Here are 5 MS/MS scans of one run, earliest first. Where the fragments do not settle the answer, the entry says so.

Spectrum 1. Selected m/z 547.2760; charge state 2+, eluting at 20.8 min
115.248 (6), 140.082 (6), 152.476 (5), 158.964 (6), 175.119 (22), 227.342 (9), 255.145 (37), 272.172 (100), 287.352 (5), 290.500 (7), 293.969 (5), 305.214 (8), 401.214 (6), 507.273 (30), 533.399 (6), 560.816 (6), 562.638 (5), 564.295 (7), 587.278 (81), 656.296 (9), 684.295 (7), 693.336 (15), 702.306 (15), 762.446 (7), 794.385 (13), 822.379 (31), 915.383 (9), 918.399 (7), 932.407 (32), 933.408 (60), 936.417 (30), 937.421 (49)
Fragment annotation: -
Possible sequences: unidentified

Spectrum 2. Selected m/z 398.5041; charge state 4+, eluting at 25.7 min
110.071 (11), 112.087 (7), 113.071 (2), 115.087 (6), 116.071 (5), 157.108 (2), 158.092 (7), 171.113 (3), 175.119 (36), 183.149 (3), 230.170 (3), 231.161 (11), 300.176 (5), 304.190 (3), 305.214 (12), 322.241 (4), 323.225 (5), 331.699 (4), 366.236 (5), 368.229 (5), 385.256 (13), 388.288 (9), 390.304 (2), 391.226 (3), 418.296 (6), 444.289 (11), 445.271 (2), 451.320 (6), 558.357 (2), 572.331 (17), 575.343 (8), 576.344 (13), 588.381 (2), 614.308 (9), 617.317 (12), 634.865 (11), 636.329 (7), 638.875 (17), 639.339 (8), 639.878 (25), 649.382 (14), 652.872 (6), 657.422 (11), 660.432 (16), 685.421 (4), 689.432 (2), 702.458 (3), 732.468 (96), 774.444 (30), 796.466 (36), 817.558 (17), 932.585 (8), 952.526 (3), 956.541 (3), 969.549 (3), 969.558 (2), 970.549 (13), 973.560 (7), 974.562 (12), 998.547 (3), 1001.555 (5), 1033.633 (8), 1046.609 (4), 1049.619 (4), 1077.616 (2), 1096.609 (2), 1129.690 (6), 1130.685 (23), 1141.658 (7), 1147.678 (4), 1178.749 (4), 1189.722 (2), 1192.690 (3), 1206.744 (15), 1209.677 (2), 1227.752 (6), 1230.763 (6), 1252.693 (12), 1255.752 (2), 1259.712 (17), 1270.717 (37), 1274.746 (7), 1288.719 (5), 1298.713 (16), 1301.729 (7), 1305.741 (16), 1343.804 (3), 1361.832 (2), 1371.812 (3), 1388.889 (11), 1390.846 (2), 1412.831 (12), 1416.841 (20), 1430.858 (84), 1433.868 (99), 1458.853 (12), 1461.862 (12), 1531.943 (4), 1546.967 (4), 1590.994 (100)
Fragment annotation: -
Possible sequences: no peptide assigned

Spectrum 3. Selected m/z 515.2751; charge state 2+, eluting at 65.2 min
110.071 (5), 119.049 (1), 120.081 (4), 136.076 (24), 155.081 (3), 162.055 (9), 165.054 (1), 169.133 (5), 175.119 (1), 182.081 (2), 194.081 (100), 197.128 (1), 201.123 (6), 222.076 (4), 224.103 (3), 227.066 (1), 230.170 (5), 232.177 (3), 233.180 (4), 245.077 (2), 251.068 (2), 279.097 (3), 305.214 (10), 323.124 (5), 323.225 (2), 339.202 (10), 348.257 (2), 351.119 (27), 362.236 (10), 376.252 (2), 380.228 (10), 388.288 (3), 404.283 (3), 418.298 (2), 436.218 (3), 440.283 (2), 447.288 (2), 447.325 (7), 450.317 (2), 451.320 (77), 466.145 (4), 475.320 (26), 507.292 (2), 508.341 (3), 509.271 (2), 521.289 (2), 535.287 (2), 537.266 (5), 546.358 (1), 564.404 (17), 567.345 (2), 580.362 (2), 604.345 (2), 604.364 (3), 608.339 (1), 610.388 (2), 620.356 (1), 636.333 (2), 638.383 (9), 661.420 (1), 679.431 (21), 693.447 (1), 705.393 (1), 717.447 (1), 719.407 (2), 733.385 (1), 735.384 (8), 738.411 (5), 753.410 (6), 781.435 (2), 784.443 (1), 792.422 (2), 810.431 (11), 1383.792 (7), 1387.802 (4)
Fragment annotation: -
Possible sequences: no reliable match

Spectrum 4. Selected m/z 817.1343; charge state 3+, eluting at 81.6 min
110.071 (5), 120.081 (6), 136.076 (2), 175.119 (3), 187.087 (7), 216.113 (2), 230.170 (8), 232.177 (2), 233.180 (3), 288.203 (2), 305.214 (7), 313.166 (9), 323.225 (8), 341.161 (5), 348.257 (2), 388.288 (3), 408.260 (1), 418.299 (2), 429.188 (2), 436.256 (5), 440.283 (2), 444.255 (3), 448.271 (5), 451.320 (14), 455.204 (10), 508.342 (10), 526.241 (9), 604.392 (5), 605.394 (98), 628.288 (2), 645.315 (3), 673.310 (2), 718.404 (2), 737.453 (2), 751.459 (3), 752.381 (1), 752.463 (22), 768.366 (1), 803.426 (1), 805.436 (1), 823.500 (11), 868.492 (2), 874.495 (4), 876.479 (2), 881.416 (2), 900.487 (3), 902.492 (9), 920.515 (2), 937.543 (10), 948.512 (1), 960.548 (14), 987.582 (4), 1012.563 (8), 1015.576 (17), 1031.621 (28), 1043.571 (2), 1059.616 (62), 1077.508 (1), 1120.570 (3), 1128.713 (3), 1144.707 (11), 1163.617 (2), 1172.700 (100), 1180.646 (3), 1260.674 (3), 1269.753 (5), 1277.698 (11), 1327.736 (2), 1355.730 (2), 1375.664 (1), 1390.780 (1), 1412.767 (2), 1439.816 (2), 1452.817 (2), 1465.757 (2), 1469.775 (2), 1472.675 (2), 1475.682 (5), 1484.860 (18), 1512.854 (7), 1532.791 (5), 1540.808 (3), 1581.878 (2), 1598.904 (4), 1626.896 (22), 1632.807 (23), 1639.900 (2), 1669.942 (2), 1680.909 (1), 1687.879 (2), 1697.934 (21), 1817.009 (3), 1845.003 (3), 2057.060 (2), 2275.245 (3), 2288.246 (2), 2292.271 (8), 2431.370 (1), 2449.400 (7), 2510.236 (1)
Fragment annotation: -
Possible sequences: unknown

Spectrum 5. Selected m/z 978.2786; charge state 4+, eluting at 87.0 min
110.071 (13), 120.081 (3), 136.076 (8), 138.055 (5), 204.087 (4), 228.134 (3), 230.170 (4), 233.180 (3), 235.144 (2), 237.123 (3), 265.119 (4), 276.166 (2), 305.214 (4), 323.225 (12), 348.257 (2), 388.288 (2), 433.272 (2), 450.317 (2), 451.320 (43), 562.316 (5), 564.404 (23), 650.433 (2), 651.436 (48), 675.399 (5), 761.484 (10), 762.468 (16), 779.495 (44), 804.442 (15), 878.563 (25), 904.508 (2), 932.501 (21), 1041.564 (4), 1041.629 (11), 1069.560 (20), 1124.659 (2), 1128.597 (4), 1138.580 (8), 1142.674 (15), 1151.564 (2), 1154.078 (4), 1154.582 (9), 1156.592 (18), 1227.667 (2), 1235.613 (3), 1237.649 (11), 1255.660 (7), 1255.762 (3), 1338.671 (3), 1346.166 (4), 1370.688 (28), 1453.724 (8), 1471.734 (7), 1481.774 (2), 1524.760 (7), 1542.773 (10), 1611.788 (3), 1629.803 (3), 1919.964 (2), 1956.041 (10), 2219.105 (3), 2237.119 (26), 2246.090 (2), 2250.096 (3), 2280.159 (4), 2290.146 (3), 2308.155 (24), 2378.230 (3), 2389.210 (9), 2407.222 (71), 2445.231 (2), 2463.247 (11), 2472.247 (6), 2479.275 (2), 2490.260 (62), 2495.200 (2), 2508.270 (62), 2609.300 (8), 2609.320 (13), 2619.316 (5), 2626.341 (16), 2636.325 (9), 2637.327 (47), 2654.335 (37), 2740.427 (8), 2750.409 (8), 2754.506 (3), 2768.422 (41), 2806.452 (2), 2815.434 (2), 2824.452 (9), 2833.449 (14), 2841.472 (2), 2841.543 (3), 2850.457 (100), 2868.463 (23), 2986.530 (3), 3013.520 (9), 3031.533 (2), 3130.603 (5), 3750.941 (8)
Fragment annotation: -
Possible sequences: unknown

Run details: Biological source: Rattus norvegicus. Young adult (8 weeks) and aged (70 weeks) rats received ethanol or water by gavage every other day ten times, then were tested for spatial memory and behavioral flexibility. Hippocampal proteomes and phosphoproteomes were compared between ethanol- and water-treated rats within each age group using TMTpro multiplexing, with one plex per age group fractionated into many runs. Recorded for this sample: material: hippocampus; time: aged (70 weeks old at start); tmt mix: ethanol gavage and water gavage rats; fraction: 10. The protease used was trypsin. MS/MS acquired on Q Exactive HF.